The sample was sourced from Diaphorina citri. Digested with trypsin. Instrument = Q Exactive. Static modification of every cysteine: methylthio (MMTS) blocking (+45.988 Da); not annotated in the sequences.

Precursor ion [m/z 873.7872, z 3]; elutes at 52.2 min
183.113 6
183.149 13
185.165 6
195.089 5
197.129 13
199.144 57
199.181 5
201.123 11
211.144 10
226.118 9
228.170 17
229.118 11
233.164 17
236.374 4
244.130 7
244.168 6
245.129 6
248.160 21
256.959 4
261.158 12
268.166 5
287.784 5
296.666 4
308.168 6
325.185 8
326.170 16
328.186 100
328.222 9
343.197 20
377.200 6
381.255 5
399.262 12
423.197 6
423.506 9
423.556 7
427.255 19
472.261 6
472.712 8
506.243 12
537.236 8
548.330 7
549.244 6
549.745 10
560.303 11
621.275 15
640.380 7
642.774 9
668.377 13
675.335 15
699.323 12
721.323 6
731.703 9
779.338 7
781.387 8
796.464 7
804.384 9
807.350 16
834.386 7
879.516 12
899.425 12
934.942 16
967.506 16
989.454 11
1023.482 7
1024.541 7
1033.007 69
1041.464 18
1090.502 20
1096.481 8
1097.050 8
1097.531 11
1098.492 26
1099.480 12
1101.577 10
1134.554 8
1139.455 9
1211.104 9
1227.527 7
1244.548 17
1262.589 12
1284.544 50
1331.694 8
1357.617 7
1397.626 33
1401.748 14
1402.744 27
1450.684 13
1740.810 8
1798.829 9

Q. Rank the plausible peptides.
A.
- VVEVKPVAGPFVLGEGPHWDEETK, 0.99

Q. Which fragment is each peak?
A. {"328.186": "b3", "1033.007": "y19^2", "199.144": "b2", "1284.544": "y11", "1397.626": "y12", "1098.492": "y9", "248.160": "y2", "427.255": "b4", "1041.464": "y8", "228.170": "internal VK", "934.942": "y17^2", "807.350": "y6", "621.275": "y5", "197.129": "internal PV", "879.516": "b9", "899.425": "y16^2", "506.243": "y4", "699.323": "y12^2", "399.262": "a4", "229.118": "internal VE", "201.123": "internal VE-28", "549.745": "y9^2", "1211.104": "y22^2", "642.774": "y11^2", "226.118": "internal AGP", "1740.810": "y15", "472.712": "y7^2", "325.185": "internal PVAG", "1097.050": "y20^2", "1227.527": "y10", "377.200": "y3", "245.129": "internal PF", "268.166": "internal PVA"}